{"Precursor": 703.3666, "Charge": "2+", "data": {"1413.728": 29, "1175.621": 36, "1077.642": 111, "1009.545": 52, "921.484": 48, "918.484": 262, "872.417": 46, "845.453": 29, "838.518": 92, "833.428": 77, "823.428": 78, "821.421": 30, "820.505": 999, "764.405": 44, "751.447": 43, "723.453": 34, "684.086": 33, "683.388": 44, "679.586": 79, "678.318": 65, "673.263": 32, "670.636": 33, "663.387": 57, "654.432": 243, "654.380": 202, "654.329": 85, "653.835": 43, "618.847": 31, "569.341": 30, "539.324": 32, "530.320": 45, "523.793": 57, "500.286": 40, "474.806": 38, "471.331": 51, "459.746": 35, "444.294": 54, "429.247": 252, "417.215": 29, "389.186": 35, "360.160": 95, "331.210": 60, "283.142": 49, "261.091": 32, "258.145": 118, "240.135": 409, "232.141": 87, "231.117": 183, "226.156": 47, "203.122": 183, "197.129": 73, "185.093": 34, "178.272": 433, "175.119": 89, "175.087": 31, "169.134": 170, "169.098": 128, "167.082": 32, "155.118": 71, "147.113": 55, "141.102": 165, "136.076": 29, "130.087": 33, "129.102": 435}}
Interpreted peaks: 175.119 (y1), 232.141 (y2), 331.210 (y3), 444.294 (y4), 654.432 (y6), 918.484 (y8), 459.746 (y8^2+), 523.793 (y9^2+), 1175.621 (y10), 653.835 (y11^2+), 231.117 (b2), 360.160 (b3), 723.453 (y7-98), 820.505 (y8-98), 474.806 (y9-98^2+), 1077.642 (y10-98), 539.324 (y10-98^2+), 654.329 (b6-98), 203.122 (a2), 654.380 (precursor-98^2+), 226.156 (internal KP), 240.135 (internal EK-18), 258.145 (internal EK), 261.091 (internal ME), 389.186 (internal MEK)
Putative peptide: VMEKPS[Phospho]PLLVGR
Assignment confidence: 99%
PTMs: phosphorylation on S6; Chemical formula: C59H105N16O19PS; Calculated monoisotopic mass: 1404.7200 Da; Share of listed intensity explained: 53%

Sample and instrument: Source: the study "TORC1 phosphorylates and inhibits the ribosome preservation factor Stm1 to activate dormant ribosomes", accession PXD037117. The study's record names Saccharomyces cerevisiae and Homo sapiens. Recorded for this sample: extract: phosphopeptides (Fe(III)-IMAC enrichment). Recorded on Orbitrap Fusion Lumos.